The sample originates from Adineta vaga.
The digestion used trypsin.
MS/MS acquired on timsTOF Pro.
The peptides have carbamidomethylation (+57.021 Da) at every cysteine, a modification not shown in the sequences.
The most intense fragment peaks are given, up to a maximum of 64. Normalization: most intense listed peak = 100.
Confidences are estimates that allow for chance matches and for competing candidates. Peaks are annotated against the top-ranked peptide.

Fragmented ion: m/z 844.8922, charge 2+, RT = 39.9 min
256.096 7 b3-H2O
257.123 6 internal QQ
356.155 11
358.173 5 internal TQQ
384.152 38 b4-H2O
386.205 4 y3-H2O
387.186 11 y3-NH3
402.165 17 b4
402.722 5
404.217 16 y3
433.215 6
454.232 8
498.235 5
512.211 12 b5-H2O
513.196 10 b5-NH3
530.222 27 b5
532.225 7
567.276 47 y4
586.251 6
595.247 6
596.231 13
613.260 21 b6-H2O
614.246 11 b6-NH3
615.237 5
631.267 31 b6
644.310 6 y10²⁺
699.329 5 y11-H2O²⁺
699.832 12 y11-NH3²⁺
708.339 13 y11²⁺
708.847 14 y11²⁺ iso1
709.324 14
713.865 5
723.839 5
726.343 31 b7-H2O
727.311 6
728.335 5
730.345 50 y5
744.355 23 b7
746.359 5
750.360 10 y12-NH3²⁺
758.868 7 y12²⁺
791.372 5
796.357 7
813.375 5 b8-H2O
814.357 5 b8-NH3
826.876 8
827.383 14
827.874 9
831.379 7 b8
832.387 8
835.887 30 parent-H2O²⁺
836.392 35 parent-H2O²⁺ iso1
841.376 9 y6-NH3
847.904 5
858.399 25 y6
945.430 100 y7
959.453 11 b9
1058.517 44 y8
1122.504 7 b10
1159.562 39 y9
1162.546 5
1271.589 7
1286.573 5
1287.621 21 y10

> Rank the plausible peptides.
DGTQQTLSQYYQEK
Estimated probability: 99%

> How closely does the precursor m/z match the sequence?
Expected m/z 844.8917; deviation +0.5 ppm.